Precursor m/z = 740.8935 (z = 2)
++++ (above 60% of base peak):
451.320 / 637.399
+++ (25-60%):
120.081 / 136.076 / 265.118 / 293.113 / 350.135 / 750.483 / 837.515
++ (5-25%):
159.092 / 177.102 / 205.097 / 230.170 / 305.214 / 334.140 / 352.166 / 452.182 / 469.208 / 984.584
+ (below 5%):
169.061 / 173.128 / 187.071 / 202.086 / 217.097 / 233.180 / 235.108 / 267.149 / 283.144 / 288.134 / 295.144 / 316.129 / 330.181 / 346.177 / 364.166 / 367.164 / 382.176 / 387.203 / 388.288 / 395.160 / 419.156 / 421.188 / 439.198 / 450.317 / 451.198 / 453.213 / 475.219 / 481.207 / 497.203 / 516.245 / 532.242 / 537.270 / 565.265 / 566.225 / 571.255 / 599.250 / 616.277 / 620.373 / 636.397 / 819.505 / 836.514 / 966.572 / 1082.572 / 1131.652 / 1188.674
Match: YEGFFSLWK(tmtpro)
Est. probability: 99%
Runners-up: nothing close
Molecular formula: C68[13C]7H102N12[15N]2O17 | Monoisotopic mass: 1479.7723 Da | Precursor mass error: +0.1 ppm | Matched intensity: 87% | Backbone bonds with an ion: 7 of 8 | Observed mass: 1479.772 Da | Residues whose order the peaks leave open: Y1-E2
Assigned peaks: imm. F at 120.081 | imm. Y at 136.076 | imm. W at 159.092 | internal-EG-H2O at 169.061 | internal-GF-CO at 177.102 | internal-EG at 187.071 | internal-GF at 205.097 | internal-FS-H2O at 217.097 | internal-FS at 235.108 | a2 at 265.118 | internal-FF-CO at 267.149 | b2 at 293.113 | internal-FF at 295.144 | cleaved tag at 305.214 | internal-EGF-H2O at 316.129 | internal-EGF at 334.140 | b3 at 350.135 | internal-GFF at 352.166 | internal-FFS-H2O at 364.166 | internal-FFS at 382.176 | internal-SLW at 387.203 | internal-GFFS at 439.198 | y1 at 451.320 | a4 at 469.208 | internal-EGFF at 481.207 | b4 at 497.203 | y2-NH3 at 620.373 | y2 at 637.399 | y3 at 750.483 | y4-H2O at 819.505 | y4 at 837.515 | y5-H2O at 966.572 | y5 at 984.584 | y6 at 1131.652 | y7 at 1188.674

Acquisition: Sample from Rattus norvegicus. The sample: material: hippocampus; time: young adult (8 weeks old at start); tmt mix: ethanol gavage and water gavage rats; fraction: 12. The protein sample was treated with trypsin for digestion. Mass spectrometer used: Q Exactive HF.